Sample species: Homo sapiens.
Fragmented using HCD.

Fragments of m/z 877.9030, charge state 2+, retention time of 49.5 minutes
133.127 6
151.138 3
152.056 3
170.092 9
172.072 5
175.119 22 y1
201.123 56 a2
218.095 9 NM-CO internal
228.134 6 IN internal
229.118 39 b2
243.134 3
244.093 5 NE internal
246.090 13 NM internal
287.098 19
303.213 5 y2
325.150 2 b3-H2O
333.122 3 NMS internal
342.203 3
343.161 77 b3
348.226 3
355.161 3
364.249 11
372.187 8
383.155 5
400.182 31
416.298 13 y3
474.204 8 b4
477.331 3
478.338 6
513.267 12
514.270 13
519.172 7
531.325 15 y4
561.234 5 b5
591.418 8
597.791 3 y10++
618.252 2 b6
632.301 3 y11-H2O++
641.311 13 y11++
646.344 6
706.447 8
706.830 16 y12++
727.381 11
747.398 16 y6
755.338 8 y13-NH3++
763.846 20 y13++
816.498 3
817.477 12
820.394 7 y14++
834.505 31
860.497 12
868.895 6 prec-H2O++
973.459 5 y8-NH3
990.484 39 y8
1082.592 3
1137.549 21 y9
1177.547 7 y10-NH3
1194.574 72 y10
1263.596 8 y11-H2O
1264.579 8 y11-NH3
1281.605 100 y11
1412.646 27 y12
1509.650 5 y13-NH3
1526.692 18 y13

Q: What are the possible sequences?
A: DINMSGFNETDDLKR [99%]

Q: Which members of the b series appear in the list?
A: b2, b3, b4, b5 and b6.